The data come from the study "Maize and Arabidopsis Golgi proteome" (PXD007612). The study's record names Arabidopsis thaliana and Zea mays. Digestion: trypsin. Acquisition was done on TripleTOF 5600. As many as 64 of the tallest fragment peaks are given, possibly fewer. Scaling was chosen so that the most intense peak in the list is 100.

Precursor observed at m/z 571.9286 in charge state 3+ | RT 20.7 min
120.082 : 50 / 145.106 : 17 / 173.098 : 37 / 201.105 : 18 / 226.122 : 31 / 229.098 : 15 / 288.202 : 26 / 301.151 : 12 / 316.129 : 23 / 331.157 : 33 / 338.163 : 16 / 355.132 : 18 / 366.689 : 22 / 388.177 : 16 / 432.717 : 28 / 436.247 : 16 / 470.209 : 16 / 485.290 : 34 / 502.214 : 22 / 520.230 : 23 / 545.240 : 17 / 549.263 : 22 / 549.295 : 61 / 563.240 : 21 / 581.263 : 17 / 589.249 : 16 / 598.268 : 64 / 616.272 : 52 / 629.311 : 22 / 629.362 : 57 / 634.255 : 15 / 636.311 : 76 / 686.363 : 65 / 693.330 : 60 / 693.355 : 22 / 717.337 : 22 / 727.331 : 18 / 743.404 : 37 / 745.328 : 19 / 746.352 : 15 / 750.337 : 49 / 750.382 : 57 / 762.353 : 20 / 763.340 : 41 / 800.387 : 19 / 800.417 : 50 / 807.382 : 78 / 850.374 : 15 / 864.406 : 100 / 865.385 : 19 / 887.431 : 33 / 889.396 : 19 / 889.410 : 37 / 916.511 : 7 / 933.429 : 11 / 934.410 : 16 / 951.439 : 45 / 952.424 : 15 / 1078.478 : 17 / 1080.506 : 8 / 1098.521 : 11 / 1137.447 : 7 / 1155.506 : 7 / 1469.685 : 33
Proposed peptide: ATASGGGGGFSGGGGSNM(+15.99)LR
Confidence: almost certain
Mods: oxidation on M18 | Molecular formula: C67H108N24O27S | Cleavages seen: 14 of 19 | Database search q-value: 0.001 | Source protein: Protein transport protein Sec61 subunit beta (At2g45070_3, A0A8J8YBN8) | Protein's organism: Zea mays | Precursor neutral mass: 1712.764 Da
Marked peaks: imm. F (120.08) | b2 (173.10) | b3-H2O (226.12) | internal GGGG (229.10) | y2 (288.20) | internal GGSN (316.13) | b4 (331.16) | y6-H2O^2+ (338.16) | y7-H2O^2+ (366.69) | b5 (388.18) | y9^2+ (432.72) | y4-CH4SO (485.29) | b7 (502.21) | y4 (549.30) | b9-H2O (598.27) | b9 (616.27) | y5 (636.31) | y7-CH4SO (686.36) | y6 (693.33) | y17-NH3^2+ (727.33) | b10-H2O (745.33) | y7 (750.34) | y18-H2O^2+ (762.35) | b10 (763.34) | y8 (807.38) | b11 (850.37) | y9 (864.41) | y10-CH4SO (887.43) | b12-H2O (889.40) | y10-H2O (933.43) | y10-NH3 (934.41) | y10 (951.44) | b15 (1078.48) | y11-H2O (1080.51) | y11 (1098.52) | y12 (1155.51)